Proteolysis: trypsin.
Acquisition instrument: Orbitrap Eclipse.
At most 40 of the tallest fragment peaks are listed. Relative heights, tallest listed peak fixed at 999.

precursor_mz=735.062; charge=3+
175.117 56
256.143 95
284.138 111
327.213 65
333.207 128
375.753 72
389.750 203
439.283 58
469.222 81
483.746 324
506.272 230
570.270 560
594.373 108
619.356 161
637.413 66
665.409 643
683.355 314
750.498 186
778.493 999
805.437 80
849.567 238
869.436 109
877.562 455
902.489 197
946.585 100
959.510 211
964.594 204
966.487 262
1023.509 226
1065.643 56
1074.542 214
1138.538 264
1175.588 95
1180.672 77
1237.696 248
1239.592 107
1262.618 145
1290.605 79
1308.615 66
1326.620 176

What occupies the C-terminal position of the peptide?
R (arginine).

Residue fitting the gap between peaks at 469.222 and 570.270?
gap=101.048; residue=threonine (T); residue mass=101.048

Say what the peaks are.
175.117 y1+ +R | 469.222 y3+ +FM[Oxidation] | 570.270 y4+ +T | 683.355 y5+ +I | 869.436 y6+ +W | 966.487 y7+ +P | 483.746 y7++ | 1023.509 y8+ +G | 1138.538 y9+ +N[Deamidated] | 1239.592 y10+ +T | 1326.620 y11+ +S | 327.213 b3+ +LGR | 594.373 b6+ +PAV | 665.409 b7+ +A | 333.207 b7++ | 778.493 b8+ +L | 389.750 b8++ | 877.562 b9+ +V | 439.283 b9++ | 964.594 b10+ +S | 1065.643 b11+ +T | 1180.672 b12+ +N[Deamidated] | 1237.696 b13+ +G | 619.356 b13++ | 506.272 y4-CH4SO+ | 805.437 y6-CH4SO+ | 902.489 y7-CH4SO+ | 959.510 y8-CH4SO+ | 1074.542 y9-CH4SO+ | 1175.588 y10-CH4SO+ | 1262.618 y11-CH4SO+ | 1308.615 y11-H2O+ | 946.585 b10-H2O+ | 637.413 a7+ | 750.498 a8+ | 849.567 a9+ | 256.143 int(PW-CO) | 284.138 int(PW)

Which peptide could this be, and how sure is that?
  LGRPAVALVSTN[Deamidated]GPWITFM[Oxidation]R | 99%

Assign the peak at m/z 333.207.
The signal at m/z 333.207 is annotated b7++: the first 7 residues (LGRPAVA), charge 2+.

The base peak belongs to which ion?
The annotation at m/z 778.493 is b8+, which stands for the first 8 residues (LGRPAVAL), charge 1+.

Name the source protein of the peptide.
Uncharacterized protein (KIW84_054176, A0A9D5AHZ8, Pisum sativum), residues 145 to 164.